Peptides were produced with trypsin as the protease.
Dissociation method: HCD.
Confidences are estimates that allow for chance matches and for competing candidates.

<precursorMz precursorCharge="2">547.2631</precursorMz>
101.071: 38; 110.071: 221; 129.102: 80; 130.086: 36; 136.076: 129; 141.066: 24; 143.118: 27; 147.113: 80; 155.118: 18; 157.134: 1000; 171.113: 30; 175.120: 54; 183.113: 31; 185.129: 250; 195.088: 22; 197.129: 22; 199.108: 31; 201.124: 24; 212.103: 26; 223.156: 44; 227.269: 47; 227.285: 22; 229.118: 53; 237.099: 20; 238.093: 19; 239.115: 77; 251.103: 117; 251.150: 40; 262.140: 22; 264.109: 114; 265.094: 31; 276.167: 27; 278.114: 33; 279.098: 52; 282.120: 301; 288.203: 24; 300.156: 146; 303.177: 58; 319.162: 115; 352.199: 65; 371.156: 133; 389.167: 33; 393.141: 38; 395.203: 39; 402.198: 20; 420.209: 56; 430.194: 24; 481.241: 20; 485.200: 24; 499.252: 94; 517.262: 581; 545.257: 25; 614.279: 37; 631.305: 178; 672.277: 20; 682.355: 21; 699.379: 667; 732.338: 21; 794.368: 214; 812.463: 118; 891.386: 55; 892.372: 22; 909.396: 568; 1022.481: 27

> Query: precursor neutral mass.
1092.512 Da, the result of (m/z minus 1.00728) times 2.

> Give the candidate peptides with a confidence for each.
ALDYNPTGDK
ID confidence: 0.99

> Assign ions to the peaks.
y1-H2O = 129.102 | y1-NH3 = 130.086 | imm Y = 136.076 | y1 = 147.113 | a2 = 157.134 | int PT-CO = 171.113 | b2 = 185.129 | int PT = 199.108 | int LD-CO = 201.124 | int NP = 212.103 | int LD = 229.118 | int DY-CO = 251.103 | y2 = 262.140 | int YN = 278.114 | int DY = 279.098 | b3 = 300.156 | y3 = 319.162 | int PTGD = 371.156 | int DYN = 393.141 | y4-H2O = 402.198 | y4 = 420.209 | y5-H2O = 499.252 | y5 = 517.262 | y6-NH3 = 614.279 | y6 = 631.305 | y7 = 794.368 | y8-H2O = 891.386 | y8-NH3 = 892.372 | y8 = 909.396 | y9 = 1022.481

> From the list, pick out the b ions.
b2 and b3.